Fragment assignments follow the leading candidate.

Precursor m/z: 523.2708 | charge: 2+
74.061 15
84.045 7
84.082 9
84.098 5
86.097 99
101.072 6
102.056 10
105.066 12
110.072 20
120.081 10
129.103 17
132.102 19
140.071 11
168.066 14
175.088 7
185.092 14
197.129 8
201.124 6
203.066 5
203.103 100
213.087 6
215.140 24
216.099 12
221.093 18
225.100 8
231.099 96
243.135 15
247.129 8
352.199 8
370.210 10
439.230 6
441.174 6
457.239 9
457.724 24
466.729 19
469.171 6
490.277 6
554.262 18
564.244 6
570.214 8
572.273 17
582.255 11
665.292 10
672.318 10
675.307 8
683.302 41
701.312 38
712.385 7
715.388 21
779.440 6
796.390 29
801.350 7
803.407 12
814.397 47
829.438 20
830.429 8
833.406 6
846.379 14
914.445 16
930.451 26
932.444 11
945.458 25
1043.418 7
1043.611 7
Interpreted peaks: 84.045 -> immonium E-18, 84.082 -> immonium K-17, 86.097 -> immonium L/I, 102.056 -> immonium E, 110.072 -> immonium H, 120.081 -> immonium F, 132.102 -> y1, 215.140 -> a2, 243.135 -> b2, 247.129 -> y2, 457.724 -> b8(2+), 466.729 -> y8(2+), 490.277 -> b4-18, 675.307 -> y6, 712.385 -> b6, 803.407 -> y7, 914.445 -> b8, 932.444 -> y8
Likeliest peptide: LEKHGFSDI
P(correct): 99%
Mods: none | Molecular formula: C47H72N12O15 | Theoretical neutral mass: 1044.5240 Da | Explained intensity: 29% | From protein: Integrator complex subunit 9 (INTS9, Q9NV88) | Protein positions: 598-606 | Species: Homo sapiens
Probably mixed in: TEIEDSHTL (2+), giving 231.099 -> b2, 370.210 -> y3, 457.239 -> y4, 572.273 -> y5, 701.312 -> y6, 814.397 -> y7

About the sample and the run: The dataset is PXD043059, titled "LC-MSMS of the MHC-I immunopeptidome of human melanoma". The biological material was derived from Homo sapiens. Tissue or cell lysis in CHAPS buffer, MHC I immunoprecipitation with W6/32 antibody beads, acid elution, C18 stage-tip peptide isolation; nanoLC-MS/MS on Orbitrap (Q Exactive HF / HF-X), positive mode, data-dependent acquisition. Sample details: extract: MHC class I immunoprecipitated peptides. Protease digestion: not performed.